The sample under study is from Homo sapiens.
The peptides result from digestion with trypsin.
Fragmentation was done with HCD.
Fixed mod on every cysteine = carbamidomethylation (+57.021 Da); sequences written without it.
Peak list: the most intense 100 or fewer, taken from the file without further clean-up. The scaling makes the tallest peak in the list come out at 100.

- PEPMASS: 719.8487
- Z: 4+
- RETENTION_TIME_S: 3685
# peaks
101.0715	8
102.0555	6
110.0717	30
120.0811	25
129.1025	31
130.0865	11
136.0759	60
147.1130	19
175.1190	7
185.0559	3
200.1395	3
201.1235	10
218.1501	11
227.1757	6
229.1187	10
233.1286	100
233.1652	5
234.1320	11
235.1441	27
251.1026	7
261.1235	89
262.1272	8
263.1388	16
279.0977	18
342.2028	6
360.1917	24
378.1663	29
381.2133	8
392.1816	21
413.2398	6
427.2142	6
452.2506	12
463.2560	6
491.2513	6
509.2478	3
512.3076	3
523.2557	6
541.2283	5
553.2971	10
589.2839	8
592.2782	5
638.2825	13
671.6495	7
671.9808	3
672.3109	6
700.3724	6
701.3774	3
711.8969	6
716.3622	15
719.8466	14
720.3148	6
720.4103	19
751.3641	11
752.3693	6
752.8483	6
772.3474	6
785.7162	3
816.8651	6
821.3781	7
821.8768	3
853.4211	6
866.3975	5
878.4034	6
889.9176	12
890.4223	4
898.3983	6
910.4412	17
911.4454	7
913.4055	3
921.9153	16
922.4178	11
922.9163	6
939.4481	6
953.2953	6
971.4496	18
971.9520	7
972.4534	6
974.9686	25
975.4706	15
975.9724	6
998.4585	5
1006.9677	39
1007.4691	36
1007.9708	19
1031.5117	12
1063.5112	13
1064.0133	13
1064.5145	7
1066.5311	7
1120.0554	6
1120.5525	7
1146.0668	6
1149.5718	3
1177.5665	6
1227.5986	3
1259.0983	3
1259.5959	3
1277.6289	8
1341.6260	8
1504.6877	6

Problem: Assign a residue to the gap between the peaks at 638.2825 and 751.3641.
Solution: The spacing comes out at 113.0816. That corresponds to leucine or isoleucine (L/I), residue mass 113.0841.

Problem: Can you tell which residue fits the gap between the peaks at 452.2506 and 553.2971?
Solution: With a residue mass of 101.0477, threonine (T) matches the gap of 101.0465.

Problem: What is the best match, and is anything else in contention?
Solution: PYVYDLIAVSNHYGAM[+15.9949]GVGHYTAYAK (0.99)

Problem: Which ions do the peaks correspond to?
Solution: 147.1130 is y1 | 218.1501 is y2 | 381.2133 is y3 | 452.2506 is y4 | 553.2971 is y5 | 716.3622 is y6 | 853.4211 is y7 | 427.2142 is y7++ | 910.4412 is y8 | 1066.5311 is y10 | 1341.6260 is y13 | 1504.6877 is y14 | 752.8483 is y14++ | 821.3781 is y15++ | 878.4034 is y16++ | 921.9153 is y17++ | 971.4496 is y18++ | 1006.9677 is y19++ | 671.6495 is y19+++ | 1063.5112 is y20++ | 1120.0554 is y21++ | 1177.5665 is y22++ | 1259.0983 is y23++ | 261.1235 is b2 | 360.1917 is b3 | 523.2557 is b4 | 638.2825 is b5 | 751.3641 is b6 | 129.1025 is y1-H2O | 130.0865 is y1-NH3 | 200.1395 is y2-H2O | 201.1235 is y2-NH3 | 1149.5718 is y11-CH4SO | 1277.6289 is y13-CH4SO | 889.9176 is y17-CH4SO++ | 913.4055 is y17-NH3++ | 939.4481 is y18-CH4SO++ | 998.4585 is y19-NH3++ | 1031.5117 is y20-CH4SO++ | 974.9686 is b18-H2O++ | 233.1286 is a2 | 719.8466 is precursor++++ | 227.1757 is int. LI | 229.1187 is int. DL | 235.1441 is int. YV-CO | 251.1026 is int. YD-CO | 263.1388 is int. YV | 279.0977 is int. YD | 342.2028 is int. DLI | 378.1663 is int. VYD | 392.1816 is int. YDL | 413.2398 is int. DLIA | 491.2513 is int. VYDL | 541.2283 is int. YVYD | 110.0717 is Imm-H | 136.0759 is Imm-Y | 234.1320 is a2 isotope | 262.1272 is b2 isotope | 671.9808 is y19+++ isotope | 672.3109 is y19+++ 2nd isotope | 752.3693 is b6 isotope | 821.8768 is y15++ isotope | 890.4223 is y17-CH4SO++ isotope | 911.4454 is y8 isotope | 922.4178 is y17++ isotope | 922.9163 is y17++ 2nd isotope | 971.9520 is y18++ isotope | 972.4534 is y18++ 2nd isotope | 975.4706 is b18-H2O++ isotope | 975.9724 is b18-H2O++ 2nd isotope | 1007.4691 is y19++ isotope | 1007.9708 is y19++ 2nd isotope | 1064.0133 is y20++ isotope | 1064.5145 is y20++ 2nd isotope | 1120.5525 is y21++ isotope | 1259.5959 is y23++ isotope